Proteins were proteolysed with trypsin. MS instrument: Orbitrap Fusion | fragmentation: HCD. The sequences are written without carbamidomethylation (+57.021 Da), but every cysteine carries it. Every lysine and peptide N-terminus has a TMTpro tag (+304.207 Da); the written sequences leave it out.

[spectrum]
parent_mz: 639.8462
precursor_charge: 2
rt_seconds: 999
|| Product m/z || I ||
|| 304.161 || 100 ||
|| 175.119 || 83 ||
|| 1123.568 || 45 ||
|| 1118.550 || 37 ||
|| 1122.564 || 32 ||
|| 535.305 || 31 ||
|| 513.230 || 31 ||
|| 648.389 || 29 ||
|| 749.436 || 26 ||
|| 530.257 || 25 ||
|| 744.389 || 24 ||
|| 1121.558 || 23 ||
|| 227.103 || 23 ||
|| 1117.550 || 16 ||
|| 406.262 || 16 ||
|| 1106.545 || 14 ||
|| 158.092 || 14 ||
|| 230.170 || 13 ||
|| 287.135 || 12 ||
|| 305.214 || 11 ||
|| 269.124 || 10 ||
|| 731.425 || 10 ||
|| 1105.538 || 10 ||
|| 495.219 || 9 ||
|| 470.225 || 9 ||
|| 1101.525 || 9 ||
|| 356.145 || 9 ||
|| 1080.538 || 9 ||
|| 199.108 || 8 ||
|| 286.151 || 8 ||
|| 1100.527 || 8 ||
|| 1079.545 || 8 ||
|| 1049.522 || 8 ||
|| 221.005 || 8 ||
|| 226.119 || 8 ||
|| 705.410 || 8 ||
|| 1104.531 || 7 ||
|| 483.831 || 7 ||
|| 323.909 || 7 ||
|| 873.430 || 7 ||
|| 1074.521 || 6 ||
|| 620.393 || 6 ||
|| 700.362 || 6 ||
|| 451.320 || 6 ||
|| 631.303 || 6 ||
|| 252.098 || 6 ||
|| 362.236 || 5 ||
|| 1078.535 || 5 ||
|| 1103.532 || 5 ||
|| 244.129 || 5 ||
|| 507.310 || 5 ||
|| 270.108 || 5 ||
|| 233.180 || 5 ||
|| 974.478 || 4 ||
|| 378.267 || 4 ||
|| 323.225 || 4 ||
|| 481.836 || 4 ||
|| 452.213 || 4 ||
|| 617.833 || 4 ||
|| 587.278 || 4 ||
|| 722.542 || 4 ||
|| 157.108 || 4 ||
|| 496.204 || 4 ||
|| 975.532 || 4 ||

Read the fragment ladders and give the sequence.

The neutral mass calculated from the precursor m/z 639.8462 and charge 2+ is 1277.678 Da.

With water plus a proton (19.018) as the starting point, the y ladder from the C-terminus reads:
y1 175.119: +156.101 = R
y2 304.161: +129.042 = E
y4 530.257: +226.096 = perhaps E + P (order unknown)
y5 631.303: +101.046 = T
y6 744.389: +113.086 = L/I
y7 873.430: +129.041 = E
Last y -> MH+ (whole peptide): 405.26 = T with the terminal +304.21

Reading from the N-terminal end, the b series starts at a proton (1.007):
b1 406.262: +405.255 = T with the terminal +304.21
b2 535.305: +129.043 = E
b3 648.389: +113.084 = L/I
b4 749.436: +101.047 = T
b6 975.532: +226.096 = perhaps E + P (order unknown)
Last b ion to whole peptide (MH+, less water): 285.14 = perhaps E + R, or V + W (order unknown)

These steps get as far as TELT[gap 226.096]ER, leaving the gaps open. Each L may be isoleucine.

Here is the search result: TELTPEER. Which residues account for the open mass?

Gap 226.096 -> PE (226.095)
Total: 1277.679 Da calculated, 1277.678 Da from the precursor.

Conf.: 99%
Ions assigned: y2+ 304.161 | y1+ 175.119 | b2+ 535.305 | y4-NH3+ 513.230 | b3+ 648.389 | b4+ 749.436 | y4+ 530.257 | y6+ 744.389 | PE internal 227.103 | b1+ 406.262 | y1-NH3+ 158.092 | y2-NH3+ 287.135 | tag ion 305.214 | b4-H2O+ 731.425 | PEE internal 356.145 | TP internal 199.108 | y2-H2O+ 286.151 | y7+ 873.430 | a3+ 620.393 | y5+ 631.303 | a2+ 507.310 | a1+ 378.267 | y1-H2O+ 157.108 | b6+ 975.532